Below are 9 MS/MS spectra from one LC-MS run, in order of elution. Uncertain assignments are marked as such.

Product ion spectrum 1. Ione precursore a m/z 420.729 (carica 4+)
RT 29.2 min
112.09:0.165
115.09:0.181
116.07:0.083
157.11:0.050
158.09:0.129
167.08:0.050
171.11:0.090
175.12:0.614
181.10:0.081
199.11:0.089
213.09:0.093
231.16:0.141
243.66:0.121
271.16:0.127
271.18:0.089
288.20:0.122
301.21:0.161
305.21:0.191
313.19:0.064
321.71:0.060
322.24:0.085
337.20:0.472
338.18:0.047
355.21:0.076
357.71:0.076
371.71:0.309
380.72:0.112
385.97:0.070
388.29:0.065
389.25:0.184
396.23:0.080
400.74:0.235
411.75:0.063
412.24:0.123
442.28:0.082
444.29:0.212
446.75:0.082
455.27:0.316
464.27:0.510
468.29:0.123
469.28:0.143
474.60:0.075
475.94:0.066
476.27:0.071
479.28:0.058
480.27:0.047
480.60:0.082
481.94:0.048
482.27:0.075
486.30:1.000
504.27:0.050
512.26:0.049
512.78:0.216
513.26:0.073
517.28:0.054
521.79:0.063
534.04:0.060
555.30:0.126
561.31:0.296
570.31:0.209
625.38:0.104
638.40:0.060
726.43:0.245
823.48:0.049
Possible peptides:
#1 [+304.2071]-RPDS[+79.9663]PTRPTLR, probability 98%
Explained intensity: 63% | Bond coverage: 7 of 10 | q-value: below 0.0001 | Source protein: [F-actin]-monooxygenase MICAL3 (MICAL3, Q7RTP6)
What each peak is: 486.30 y4, 175.12 y1, 337.20 b3++, 455.27 y8-H3PO4++, 371.71 b4-H3PO4++, 561.31 y10-H3PO4++, 726.43 y6-NH3, 512.78 y9-H3PO4++, 305.21 intact tag, 389.25 y3, 112.09 imm. R-NH3, 469.28 y4-NH3, 231.16 b1++, 158.09 y1-NH3, 412.24 y7-NH3++, 468.29 y4-H2O, 288.20 y2, 243.66 y4++, 625.38 y5-NH3, 213.09 int. PD, 171.11 int. PT-CO, 271.18 y2-NH3, 199.11 int. PT, 181.10 int. PT-H2O, 396.23 p-H3PO4++++, 355.21 int. PTR, 313.19 y5-NH3++, 411.75 y7-H2O++, 321.71 y5++, 157.11 y1-H2O, 823.48 y7-NH3

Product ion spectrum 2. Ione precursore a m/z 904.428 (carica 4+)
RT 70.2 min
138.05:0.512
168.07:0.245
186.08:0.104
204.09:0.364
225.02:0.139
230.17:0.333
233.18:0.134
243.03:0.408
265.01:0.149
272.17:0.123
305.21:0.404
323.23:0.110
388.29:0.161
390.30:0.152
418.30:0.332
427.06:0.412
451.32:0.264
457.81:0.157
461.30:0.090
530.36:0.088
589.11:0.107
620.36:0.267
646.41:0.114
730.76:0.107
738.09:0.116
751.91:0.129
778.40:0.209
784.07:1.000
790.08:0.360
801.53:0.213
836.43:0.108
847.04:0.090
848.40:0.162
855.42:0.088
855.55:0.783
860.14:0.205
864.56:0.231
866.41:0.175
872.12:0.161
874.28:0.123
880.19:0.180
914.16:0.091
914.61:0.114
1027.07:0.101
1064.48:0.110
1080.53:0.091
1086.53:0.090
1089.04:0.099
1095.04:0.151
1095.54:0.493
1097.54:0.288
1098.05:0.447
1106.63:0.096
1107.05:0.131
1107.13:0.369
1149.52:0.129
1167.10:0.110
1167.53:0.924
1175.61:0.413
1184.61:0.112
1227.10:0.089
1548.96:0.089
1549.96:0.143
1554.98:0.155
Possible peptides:
#1 [+304.2071]-ISDSESEDPPRNQAS[+79.9663]DSENEELPK[+304.2071]PR, probability 65%
#2 [+304.2071]-ISDSES[+79.9663]EDPPRNQASDSENEELPK[+304.2071]PR, probability 15%
#3 another sequence or form, probability 20%
The fragments leave the site open.
What each peak is (best match): 1167.53 b8, 1175.61 y18-H3PO4++, 305.21 intact tag, 418.30 b1, 620.36 b3, 801.53 y4, 457.81 y5++, 390.30 a1, 1149.52 b8-H2O, 751.91 y10++, 272.17 y2, 914.61 y5, 836.43 b5

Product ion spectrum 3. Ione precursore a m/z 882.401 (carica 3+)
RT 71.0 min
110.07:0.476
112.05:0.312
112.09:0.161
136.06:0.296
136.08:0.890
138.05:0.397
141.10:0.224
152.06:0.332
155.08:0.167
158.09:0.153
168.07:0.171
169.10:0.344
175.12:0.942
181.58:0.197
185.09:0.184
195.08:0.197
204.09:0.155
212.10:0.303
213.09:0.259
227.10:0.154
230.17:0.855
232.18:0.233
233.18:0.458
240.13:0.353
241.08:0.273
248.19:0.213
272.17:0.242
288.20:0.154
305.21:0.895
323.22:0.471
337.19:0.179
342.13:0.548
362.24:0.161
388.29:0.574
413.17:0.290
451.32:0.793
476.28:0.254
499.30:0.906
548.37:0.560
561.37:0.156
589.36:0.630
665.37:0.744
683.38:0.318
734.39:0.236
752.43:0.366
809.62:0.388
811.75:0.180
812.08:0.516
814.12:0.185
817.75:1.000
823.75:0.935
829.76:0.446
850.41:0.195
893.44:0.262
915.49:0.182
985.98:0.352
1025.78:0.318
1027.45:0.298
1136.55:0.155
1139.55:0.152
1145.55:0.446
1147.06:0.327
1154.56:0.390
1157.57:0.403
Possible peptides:
#1 [+304.2071]-GNIYYQSYEHRS[+79.9663]PS[+79.9663]PNIR, probability 60%
#2 [+304.2071]-GNIYYQS[+79.9663]YEHRS[+79.9663]PSPNIR, probability 20%
#3 [+304.2071]-GNIYYQSY[+79.9663]EHRS[+79.9663]PSPNIR, probability 10%
The fragments leave the site open.
Source protein: BCLAF1 and THRAP3 family member 3 (BCLAF3, A2AJT9)
What each peak is (best match): 175.12 y1, 499.30 y4, 305.21 intact tag, 136.08 imm. Y, 665.37 y6-H3PO4, 589.36 b3, 110.07 imm. H, 752.43 b4, 476.28 b2, 915.49 b5, 112.09 imm. R-NH3, 362.24 b1, 561.37 a3, 288.20 y2, 158.09 y1-NH3

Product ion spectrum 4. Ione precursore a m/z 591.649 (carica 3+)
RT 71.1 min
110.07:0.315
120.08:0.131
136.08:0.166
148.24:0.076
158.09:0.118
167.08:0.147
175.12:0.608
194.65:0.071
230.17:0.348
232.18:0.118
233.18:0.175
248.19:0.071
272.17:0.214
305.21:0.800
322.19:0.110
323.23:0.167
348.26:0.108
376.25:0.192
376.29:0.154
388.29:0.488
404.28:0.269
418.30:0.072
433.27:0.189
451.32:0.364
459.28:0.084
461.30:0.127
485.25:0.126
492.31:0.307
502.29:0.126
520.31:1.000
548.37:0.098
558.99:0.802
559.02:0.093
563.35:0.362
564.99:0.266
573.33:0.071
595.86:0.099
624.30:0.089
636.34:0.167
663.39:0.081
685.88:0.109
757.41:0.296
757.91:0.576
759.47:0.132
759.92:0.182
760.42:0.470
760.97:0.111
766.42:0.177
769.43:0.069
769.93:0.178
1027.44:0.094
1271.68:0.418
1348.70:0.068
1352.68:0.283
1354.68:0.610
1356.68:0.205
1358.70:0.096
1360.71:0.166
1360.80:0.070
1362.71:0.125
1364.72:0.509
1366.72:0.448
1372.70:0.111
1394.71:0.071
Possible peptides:
#1 [+304.2071]-VGGGGGS[+79.9663]K[+304.2071]YFR, probability 99%
Explained intensity: 24% | Bond coverage: 6 of 10 | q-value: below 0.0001 | Source protein: AP-1 complex-associated regulatory protein (AP1AR, Q63HQ0)
What each peak is: 558.99 p-H3PO4+++, 305.21 intact tag, 175.12 y1, 404.28 b1, 136.08 imm. Y, 376.29 a1, 120.08 imm. F, 461.30 b2, 485.25 y3, 158.09 y1-NH3, 322.19 y2, 595.86 b8-H3PO4++, 459.28 y4++

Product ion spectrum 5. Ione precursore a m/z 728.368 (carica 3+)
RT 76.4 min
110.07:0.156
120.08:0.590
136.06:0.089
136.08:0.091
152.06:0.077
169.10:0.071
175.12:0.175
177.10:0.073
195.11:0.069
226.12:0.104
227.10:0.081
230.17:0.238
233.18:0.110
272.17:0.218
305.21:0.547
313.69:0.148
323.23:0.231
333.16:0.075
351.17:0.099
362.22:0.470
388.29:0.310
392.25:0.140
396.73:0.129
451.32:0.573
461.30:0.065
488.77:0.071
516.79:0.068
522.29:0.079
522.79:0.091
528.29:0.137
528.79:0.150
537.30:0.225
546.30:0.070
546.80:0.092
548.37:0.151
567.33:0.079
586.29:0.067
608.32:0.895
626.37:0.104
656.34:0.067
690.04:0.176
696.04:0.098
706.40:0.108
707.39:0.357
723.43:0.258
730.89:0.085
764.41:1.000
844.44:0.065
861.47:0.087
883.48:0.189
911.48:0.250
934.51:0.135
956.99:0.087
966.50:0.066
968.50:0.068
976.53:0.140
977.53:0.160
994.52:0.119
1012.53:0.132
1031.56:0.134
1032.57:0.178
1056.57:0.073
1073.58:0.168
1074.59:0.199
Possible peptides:
#1 [+304.2071]-STDVGFTPPSS[+79.9663]PPTRPR, probability 98%
Explained intensity: 60% | Bond coverage: 10 of 16 | Source protein: Kinesin-like protein KIF21B (KIF21B, O75037)
What each peak is: 764.41 b5, 608.32 b3, 120.08 imm. F, 305.21 intact tag, 362.22 y6++, 707.39 b4, 723.43 y6, 911.48 b6, 537.30 y10-H3PO4++, 272.17 y2, 1074.59 y10-H3PO4 isotope, 883.48 a6, 175.12 y1, 1073.58 y10-H3PO4, 977.53 y9-H3PO4 isotope, 313.69 y5++, 976.53 y9-H3PO4, 392.25 b1, 1012.53 b7, 396.73 y7-H3PO4++, 994.52 b7-H2O, 706.40 y6-NH3, 626.37 y5, 488.77 y9-H3PO4++, 195.11 int. PP, 586.29 y10++

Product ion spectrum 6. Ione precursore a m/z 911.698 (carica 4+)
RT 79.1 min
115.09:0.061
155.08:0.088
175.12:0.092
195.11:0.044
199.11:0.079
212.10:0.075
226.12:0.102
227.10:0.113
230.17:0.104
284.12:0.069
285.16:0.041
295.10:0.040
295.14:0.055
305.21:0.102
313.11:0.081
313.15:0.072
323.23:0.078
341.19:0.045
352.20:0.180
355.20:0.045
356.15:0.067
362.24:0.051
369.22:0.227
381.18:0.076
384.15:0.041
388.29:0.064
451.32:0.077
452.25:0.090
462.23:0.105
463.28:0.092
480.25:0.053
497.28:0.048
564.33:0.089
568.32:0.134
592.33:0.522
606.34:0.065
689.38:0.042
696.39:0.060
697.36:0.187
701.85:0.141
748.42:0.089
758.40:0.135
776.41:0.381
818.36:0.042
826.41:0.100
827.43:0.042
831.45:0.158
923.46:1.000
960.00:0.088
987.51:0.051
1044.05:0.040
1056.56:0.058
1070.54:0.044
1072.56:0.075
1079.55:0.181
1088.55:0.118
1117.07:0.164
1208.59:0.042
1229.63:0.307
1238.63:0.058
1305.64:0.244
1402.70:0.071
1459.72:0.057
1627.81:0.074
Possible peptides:
#1 [+304.2071]-GTEPSPGGTPQPSRPVS[+79.9663]PAGPPEGVPEEAQPPR, probability 95%
Explained intensity: 84% | Bond coverage: 21 of 32 | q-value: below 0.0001 | Source protein: B-cell CLL/lymphoma 7 protein family member C (BCL7C, Q8WUZ0)
What each peak is: 923.46 y8, 592.33 b3, 776.41 b5, 1229.63 y24-H3PO4++, 1305.64 y12, 369.22 y3, 697.36 y6, 1079.55 y10, 352.20 y3-NH3, 1117.07 y22-H3PO4++, 701.85 y13++, 758.40 b5-H2O, 568.32 y5, 1088.55 b9, 227.10 int. EP, 462.23 y8++, 226.12 int. PQ, 305.21 intact tag, 826.41 y7, 175.12 y1, 463.28 b2, 748.42 a5, 564.33 a3, 960.00 b17-H3PO4++, 155.08 int. PG, 199.11 int. TP, 381.18 int. GPPE, 1072.56 b20-H3PO4++, 212.10 int. PGG, 1627.81 y16, 313.15 int. QPS, 1402.70 y13, 284.12 int. PEG, 356.15 int. PEE, 1459.72 y14, 295.14 int. QPS-H2O, 480.25 int. PPEGV, 987.51 b8, 362.24 b1, 497.28 y4, 341.19 int. PSR, 195.11 int. PP, 1070.54 b9-H2O, 689.38 b4, 827.43 b14++, 1208.59 y11, 1044.05 b19-H3PO4++

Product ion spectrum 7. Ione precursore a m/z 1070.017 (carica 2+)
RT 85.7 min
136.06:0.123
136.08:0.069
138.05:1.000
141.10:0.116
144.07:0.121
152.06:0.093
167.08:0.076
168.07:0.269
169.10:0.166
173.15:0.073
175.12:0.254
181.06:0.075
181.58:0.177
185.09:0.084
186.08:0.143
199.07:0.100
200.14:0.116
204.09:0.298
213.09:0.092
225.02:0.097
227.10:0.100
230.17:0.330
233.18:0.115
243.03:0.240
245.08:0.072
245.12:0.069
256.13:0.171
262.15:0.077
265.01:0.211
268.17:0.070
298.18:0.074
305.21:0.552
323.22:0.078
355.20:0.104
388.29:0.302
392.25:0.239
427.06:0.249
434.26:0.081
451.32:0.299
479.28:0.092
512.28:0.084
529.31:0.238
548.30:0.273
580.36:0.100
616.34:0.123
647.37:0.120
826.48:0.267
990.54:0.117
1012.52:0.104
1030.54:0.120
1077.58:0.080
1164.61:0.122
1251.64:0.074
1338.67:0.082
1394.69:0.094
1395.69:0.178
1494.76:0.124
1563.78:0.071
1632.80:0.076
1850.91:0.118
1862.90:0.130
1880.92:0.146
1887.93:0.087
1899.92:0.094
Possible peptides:
#1 [+304.2071]-SSS[+79.9663]VGSSSSYPISPAVSR, probability 95%
Explained intensity: 25% | Bond coverage: 8 of 17 | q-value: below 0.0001 | Source protein: Plectin (PLEC, Q15149)
What each peak is: 305.21 intact tag, 548.30 b3-H3PO4, 826.48 y8, 175.12 y1, 392.25 b1, 529.31 y5, 616.34 y6, 647.37 b4-H3PO4, 1394.69 y14, 479.28 b2, 512.28 y5-NH3, 262.15 y2, 136.08 imm. Y, 245.12 y2-NH3

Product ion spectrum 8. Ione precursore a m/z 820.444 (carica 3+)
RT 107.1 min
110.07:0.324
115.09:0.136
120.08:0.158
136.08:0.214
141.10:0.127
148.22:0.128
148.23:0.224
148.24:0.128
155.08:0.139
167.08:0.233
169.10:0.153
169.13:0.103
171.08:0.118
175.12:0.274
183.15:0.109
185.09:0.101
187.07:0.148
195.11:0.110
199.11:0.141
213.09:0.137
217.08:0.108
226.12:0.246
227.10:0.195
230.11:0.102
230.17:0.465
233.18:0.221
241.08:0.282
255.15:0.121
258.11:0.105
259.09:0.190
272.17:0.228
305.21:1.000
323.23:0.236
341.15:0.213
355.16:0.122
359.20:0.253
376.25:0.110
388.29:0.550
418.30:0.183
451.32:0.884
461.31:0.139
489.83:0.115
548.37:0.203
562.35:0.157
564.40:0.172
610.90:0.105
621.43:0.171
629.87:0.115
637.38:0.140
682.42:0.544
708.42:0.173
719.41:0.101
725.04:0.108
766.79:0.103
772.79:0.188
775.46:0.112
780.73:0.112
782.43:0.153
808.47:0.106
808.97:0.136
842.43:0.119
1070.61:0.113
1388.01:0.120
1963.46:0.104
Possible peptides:
#1 [+304.2071]-LK[+304.2071]QLEM[+15.9949]ENS[+79.9663]PLLSPR, probability 90%
Explained intensity: 22% | Bond coverage: 7 of 14 | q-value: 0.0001 | Source protein: Band 4.1-like protein 5 (EPB41L5, Q9HCM4)
What each peak is: 305.21 intact tag, 682.42 y6, 175.12 y1, 359.20 y3, 272.17 y2, 418.30 b1, 255.15 y2-NH3, 489.83 b3++, 610.90 b5++

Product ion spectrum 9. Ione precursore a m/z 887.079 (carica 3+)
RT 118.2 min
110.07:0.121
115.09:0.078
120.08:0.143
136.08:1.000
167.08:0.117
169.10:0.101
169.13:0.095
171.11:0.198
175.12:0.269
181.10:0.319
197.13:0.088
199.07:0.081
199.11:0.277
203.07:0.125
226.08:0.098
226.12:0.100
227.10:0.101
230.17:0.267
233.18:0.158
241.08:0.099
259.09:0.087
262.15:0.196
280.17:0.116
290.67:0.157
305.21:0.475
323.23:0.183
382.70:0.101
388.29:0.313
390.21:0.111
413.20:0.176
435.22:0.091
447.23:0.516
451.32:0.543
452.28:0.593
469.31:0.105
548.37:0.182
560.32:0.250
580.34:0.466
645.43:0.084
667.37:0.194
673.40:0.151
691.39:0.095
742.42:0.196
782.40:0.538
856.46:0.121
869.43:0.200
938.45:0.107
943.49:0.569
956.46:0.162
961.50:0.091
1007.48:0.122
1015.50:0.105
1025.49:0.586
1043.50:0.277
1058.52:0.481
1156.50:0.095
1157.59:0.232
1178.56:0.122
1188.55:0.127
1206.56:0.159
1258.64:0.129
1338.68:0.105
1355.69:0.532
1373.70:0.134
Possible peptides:
#1 [+304.2071]-FQSDSSSYPTVDSNS[+79.9663]LLGQSR, probability 99%
Explained intensity: 72% | Bond coverage: 15 of 20 | Source protein: Serine/arginine repetitive matrix protein 2 (SRRM2, Q9UQ35)
What each peak is: 136.08 imm. Y, 452.28 b1, 1025.49 b7-H2O, 943.49 y9-H3PO4, 782.40 b4, 1355.69 y13-H3PO4, 447.23 y4, 1058.52 y10-H3PO4, 305.21 intact tag, 580.34 b2, 181.10 int. PT-H2O, 1043.50 b7, 199.11 int. PT, 175.12 y1, 560.32 y5, 1157.59 y11-H3PO4, 869.43 b5, 171.11 int. LG, 262.15 y2, 742.42 y7-H3PO4, 667.37 b3, 413.20 int. PTVD, 956.46 b6, 1206.56 b8, 673.40 y6, 120.08 imm. F, 1258.64 y12-H3PO4, 1188.55 b8-H2O, 203.07 int. SD, 1178.56 a8, 856.46 y8-H3PO4, 390.21 y3, 938.45 b6-H2O, 1015.50 a7, 1156.50 y10

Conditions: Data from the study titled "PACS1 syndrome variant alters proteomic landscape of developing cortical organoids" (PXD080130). The biological source of the sample is Homo sapiens. Experimental condition: material: cortical organoids. Peptides were generated by digestion with trypsin. Setup: Orbitrap Fusion Lumos, HCD.